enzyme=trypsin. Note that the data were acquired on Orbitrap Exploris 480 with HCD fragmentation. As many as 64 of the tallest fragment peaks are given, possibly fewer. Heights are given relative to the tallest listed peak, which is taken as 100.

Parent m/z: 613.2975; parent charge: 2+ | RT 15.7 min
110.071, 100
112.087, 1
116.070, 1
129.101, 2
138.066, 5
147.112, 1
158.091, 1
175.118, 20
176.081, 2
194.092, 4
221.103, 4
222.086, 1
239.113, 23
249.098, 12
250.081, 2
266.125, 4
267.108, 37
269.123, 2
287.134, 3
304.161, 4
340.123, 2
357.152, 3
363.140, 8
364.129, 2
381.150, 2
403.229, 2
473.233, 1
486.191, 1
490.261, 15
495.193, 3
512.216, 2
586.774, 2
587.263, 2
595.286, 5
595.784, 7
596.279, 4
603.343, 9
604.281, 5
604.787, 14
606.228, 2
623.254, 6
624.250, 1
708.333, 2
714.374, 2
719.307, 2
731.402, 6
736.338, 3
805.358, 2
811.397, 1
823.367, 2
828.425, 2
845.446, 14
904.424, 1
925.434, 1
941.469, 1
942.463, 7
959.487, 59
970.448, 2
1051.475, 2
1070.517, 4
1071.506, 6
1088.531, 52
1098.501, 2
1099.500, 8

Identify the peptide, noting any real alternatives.
1) HENNQISVER (0.99)

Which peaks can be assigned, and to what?
immonium H (110.071), immonium R-NH3 (112.087), y1-NH3 (158.091), y1 (175.118), a2 (239.113), b2-H2O (249.098), b2 (267.108), y2-NH3 (287.134), y2 (304.161), internal-NNQ (357.152), b3-H2O (363.140), b3 (381.150), y3 (403.229), y4-NH3 (473.233), internal-ENNQ (486.191), y4 (490.261), b4 (495.193), y5 (603.343), parent-NH3 2+ (604.787), b5-NH3 (606.228), b5 (623.254), y6-NH3 (714.374), b6-NH3 (719.307), y6 (731.402), b6 (736.338), b7-H2O (805.358), b7 (823.367), y7-NH3 (828.425), y7 (845.446), b8-H2O (904.424), y8-H2O (941.469), y8-NH3 (942.463), y8 (959.487), b9 (1051.475), y9-H2O (1070.517), y9-NH3 (1071.506), y9 (1088.531)

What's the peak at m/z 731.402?
That peak, m/z 731.402, is y6: the last 6 residues (QISVER), charge 1+.